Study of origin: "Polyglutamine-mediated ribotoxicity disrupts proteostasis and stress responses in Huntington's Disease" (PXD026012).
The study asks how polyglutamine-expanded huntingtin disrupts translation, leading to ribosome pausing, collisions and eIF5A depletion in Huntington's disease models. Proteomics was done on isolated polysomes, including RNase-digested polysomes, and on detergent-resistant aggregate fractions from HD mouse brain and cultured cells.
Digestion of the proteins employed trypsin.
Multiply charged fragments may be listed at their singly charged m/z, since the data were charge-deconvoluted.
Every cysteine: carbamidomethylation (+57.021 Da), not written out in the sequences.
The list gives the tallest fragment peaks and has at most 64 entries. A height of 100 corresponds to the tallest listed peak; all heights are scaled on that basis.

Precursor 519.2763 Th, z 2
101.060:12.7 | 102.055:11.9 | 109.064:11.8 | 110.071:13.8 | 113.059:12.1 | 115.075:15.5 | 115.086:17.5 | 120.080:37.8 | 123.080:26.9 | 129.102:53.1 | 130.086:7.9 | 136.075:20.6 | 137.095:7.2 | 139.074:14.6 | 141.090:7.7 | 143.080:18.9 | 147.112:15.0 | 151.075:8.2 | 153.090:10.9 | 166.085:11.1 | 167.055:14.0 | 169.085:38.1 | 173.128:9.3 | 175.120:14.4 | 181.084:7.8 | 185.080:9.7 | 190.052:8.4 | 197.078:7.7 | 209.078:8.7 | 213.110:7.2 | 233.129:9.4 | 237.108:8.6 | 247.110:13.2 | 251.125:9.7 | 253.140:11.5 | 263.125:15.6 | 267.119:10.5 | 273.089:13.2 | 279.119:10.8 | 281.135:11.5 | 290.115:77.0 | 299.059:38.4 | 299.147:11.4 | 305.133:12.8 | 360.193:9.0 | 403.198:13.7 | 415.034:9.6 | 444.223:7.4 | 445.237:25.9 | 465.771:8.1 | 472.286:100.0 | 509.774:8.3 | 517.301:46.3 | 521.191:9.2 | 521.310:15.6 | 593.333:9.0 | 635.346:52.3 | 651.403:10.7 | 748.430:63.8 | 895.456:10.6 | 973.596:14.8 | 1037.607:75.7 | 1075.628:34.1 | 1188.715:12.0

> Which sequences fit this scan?
(+43.01)-VM(+15.99)LYPSRI
ID confidence: probable
Not ruled out: none

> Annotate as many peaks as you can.
115.086,a1
136.075,immonium Y
143.080,b1
290.115,b2
403.198,b3
472.286,y4
635.346,y5
748.430,y6
895.456,y7

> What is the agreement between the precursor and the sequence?
The deviation from the calculated m/z of 519.2761 is +0.5 ppm.